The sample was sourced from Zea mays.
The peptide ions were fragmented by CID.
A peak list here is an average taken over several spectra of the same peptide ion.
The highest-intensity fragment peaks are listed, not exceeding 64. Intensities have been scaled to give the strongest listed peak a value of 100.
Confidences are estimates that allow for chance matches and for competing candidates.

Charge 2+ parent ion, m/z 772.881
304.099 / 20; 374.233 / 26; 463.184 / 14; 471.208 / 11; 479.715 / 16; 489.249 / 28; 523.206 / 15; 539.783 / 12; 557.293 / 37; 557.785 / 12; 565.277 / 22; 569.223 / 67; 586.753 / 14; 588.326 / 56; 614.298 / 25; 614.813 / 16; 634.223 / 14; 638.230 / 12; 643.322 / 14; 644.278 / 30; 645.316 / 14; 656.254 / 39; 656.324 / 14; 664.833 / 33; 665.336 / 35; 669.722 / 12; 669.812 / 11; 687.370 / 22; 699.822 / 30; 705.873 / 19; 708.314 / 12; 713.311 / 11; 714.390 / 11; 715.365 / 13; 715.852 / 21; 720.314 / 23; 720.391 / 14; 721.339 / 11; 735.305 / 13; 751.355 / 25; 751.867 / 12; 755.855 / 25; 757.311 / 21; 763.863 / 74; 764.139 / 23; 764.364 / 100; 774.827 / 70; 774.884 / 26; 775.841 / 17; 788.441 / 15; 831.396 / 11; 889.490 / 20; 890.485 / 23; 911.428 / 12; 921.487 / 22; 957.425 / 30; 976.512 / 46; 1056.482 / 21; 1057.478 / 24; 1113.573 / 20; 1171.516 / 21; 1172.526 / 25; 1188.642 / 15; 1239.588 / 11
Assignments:
374.233 y3
588.326 y5
788.441 y7
889.490 y8
976.512 y9
1113.573 y10
557.293 y10^2+
614.298 y11^2+
664.833 y12^2+
715.365 y13^2+
569.223 b5
656.254 b6
757.311 b7
957.425 b9
1056.482 b10
1171.516 b11
699.822 b13^2+
656.324 y12-NH3^2+
638.230 b6-H2O
763.863 precursor-H2O^2+
764.364 precursor-NH3^2+
557.785 y10^2+ isotope
665.336 y12^2+ isotope
890.485 y8 isotope
1057.478 b10 isotope
1172.526 b11 isotope
Top hit: DTTNHSTTVVDNLK, high
Modified residues: none
Theoretical neutral mass: 1543.7478 Da
Intensity explained: 55%
Order taken from the database: T8-V9, N12-L13